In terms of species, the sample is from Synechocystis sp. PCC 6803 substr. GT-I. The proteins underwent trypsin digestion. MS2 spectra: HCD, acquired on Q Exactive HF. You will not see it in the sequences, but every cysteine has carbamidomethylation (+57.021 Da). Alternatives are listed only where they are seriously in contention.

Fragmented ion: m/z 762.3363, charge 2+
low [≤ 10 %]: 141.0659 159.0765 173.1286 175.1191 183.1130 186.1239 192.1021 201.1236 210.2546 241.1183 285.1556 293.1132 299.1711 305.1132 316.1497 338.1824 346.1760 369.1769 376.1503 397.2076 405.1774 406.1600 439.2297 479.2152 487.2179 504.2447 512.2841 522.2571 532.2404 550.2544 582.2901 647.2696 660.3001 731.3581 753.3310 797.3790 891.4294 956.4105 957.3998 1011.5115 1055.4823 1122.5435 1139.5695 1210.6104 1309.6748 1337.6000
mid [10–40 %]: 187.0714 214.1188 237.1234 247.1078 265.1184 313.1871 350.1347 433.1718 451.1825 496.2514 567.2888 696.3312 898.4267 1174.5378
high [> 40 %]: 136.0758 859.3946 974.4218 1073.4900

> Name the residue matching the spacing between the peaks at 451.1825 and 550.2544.
Observed 99.0719, residue mass 99.0684, matched to valine (V).

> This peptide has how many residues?
13 residues in total.

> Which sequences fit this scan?
GEYTVDYEAGTYR (0.99)

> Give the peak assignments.
ion	m/z
y1 +R	175.1191
y2 +Y	338.1824
y3 +T	439.2297
y4 +G	496.2514
y5 +A	567.2888
y6 +E	696.3312
y7 +Y	859.3946
y8 +D	974.4218
y9 +V	1073.4900
y10 +T	1174.5378
y11 +Y	1337.6000
b2 +GE	187.0714
b3 +Y	350.1347
b4 +T	451.1825
b5 +V	550.2544
y8-H2O	956.4105
y9-H2O	1055.4823
y11-H2O++	660.3001
b4-H2O	433.1718
b5-H2O	532.2404
b6-H2O	647.2696
a2	159.0765
a5	522.2571
precursor-H2O++	753.3310
int. TV-CO	173.1286
int. TV-H2O	183.1130
int. TV	201.1236
int. YT-CO	237.1234
int. YT-H2O	247.1078
int. YT	265.1184
int. EY	293.1132
int. TVD	316.1497
int. YTVD	479.2152
imm(Y)	136.0758
Likely interfering peptide: VNVAQLTSQGQSYK (2+, m/z 761.90): b2 214.1188, b3 313.1871, y3 397.2076, b5 512.2841, y5 582.2901, y7 797.3790, y8 898.4267, y9 1011.5115, y10 1139.5695, y11 1210.6104, y12 1309.6748